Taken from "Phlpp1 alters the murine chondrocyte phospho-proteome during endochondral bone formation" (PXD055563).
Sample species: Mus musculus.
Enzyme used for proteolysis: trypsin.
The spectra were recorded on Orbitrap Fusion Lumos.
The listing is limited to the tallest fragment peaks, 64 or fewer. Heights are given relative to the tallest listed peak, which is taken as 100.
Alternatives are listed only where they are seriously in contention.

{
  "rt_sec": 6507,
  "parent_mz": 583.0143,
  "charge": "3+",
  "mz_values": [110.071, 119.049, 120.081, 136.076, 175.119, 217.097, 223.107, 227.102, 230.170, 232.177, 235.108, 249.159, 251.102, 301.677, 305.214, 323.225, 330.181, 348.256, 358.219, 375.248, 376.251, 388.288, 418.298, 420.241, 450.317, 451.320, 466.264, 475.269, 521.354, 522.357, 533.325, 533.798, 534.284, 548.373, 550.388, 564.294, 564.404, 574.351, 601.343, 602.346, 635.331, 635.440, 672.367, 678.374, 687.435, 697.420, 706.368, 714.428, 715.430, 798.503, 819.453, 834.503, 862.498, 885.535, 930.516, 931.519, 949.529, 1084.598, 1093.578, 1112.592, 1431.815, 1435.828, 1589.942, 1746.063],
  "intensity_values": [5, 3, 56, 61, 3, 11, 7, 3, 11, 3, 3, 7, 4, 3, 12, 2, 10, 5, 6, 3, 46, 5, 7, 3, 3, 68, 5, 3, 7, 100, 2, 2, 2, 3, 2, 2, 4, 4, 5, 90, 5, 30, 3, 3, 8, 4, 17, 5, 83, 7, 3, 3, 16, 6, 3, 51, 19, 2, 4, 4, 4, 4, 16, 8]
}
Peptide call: [TMTpro]-APELFSYIAK[TMTpro]
P(correct): 99%
Lower-ranked matches: none in contention
Modified residues: a TMTpro tag on the N-terminus and a TMTpro tag on K10 | Theoretical neutral mass: 1746.0213 Da | Mass error: -0.1 ppm | Organism: Mus musculus | Order not shown by the fragments: P2-E3
Peak identities: 522.357 y(2), 602.346 b(3), 715.430 b(4), 451.320 y(1), 136.076 Y immonium, 120.081 F immonium, 931.519 b(6)-18, 376.251 b(1), 635.440 y(3), 949.529 b(6), 862.498 b(5), 305.214 cleaved tag, 217.097 int. FS-18, 687.435 a(4), 223.107 int. SY-28, 798.503 y(4), 885.535 y(5), 348.256 a(1), 251.102 int. SY, 574.351 a(3), 1112.592 b(7), 697.420 b(4)-18, 235.108 int. FS, 834.503 a(5), 227.102 int. PE, 1084.598 a(7)